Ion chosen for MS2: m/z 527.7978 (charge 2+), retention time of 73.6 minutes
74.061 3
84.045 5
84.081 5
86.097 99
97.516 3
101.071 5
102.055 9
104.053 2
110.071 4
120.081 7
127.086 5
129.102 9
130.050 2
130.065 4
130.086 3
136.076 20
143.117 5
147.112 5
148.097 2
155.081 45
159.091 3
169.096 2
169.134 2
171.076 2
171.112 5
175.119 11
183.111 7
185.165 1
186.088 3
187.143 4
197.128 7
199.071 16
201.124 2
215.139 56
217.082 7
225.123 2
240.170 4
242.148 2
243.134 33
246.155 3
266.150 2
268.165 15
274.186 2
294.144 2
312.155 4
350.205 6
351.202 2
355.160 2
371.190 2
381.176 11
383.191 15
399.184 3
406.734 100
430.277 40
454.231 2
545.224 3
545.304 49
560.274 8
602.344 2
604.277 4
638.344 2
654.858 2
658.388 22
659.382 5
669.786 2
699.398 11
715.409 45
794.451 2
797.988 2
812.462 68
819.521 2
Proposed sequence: LEPGLN(deam)GVVR (near certain)
Modified residues: deamidation on N6
Chemical formula: C46H79N13O15
Precursor mass error: -0.8 ppm
Cleavages seen: 7 of 9
Neutral mass: 1053.581 Da
Assigned peaks: 84.05 [E-H2O immonium], 86.10 [L/I immonium], 102.06 [E immonium], 127.09 [int(PG-CO)], 143.12 [int(GL-CO)], 155.08 [int(PG)], 171.11 [int(GL)], 175.12 [y1], 215.14 [a2], 225.12 [b2-H2O], 243.13 [b2], 268.17 [int(PGL)], 274.19 [y2], 371.19 [int(N(deam)GVV)], 383.19 [int(PGLN(deam))], 406.73 [y8++], 430.28 [y4], 545.30 [y5], 658.39 [y6], 715.41 [y7], 812.46 [y8]

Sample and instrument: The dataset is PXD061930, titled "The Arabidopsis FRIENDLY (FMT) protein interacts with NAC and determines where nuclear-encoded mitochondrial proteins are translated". Material from Arabidopsis thaliana was analysed. Conditions of this sample: material: seedlings; time: 8 days growth, 6 h biotin labelling; medium: liquid medium; extract: streptavidin-purified biotinylated proteins, on-bead trypsin digest. Peptides were generated by digestion with trypsin. Measured on Q Exactive Plus.